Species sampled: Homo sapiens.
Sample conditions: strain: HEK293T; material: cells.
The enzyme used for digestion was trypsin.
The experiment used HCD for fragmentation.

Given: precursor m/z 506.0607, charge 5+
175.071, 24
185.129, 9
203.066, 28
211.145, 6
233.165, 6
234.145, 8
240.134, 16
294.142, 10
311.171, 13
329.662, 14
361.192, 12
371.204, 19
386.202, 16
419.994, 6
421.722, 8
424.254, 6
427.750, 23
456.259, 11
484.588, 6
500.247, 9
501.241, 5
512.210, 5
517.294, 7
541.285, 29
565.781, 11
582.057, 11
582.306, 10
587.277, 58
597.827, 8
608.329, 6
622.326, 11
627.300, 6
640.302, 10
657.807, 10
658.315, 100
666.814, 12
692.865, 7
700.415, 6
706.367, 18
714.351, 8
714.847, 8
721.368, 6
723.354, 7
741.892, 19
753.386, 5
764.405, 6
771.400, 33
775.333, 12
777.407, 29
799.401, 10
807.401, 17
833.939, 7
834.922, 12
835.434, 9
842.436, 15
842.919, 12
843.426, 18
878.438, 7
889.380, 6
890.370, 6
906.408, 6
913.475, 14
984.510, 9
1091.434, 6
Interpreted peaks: {"234.145": "y2 +SK", "371.204": "y3 +H", "500.247": "y4 +E", "587.277": "y5 +S", "294.142": "y5^2+", "658.315": "y6 +A", "329.662": "y6^2+", "771.400": "y7 +L", "386.202": "y7^2+", "842.436": "y8 +A", "421.722": "y8^2+", "913.475": "y9 +A", "984.510": "y10 +A", "541.285": "y11^2+ +P", "361.192": "y11^3+", "597.827": "y12^2+ +L", "517.294": "y15^3+ +NKI", "203.066": "b2 +SD", "775.333": "b7", "1091.434": "b10 +SDN", "666.814": "b12^2+ +KI", "723.354": "b13^2+ +L", "807.401": "b15^2+ +PA", "842.919": "b16^2+ +A", "878.438": "b17^2+ +A", "640.302": "y6-H2O", "753.386": "y7-H2O", "657.807": "b12-H2O^2+", "714.351": "b13-H2O^2+", "714.847": "b13-NH3^2+", "175.071": "a2", "185.129": "internal AL", "211.145": "internal LP", "240.134": "internal PAA", "311.171": "internal PAAA", "424.254": "internal PAAAL", "843.426": "b16^2+ 13C"}
Sequence: SDGPFRDSDNKILPAAALASEHSK - 0.99
Theoretical neutral mass: 2525.2510 Da; Matched intensity: 70%; Bond coverage: 15 of 23; Protein's organism: Homo sapiens; Neutral mass: 2525.267 Da; Residues the ladder does not order: S1-D2, G3-D7, S8-D9, K11-I12, S23-K24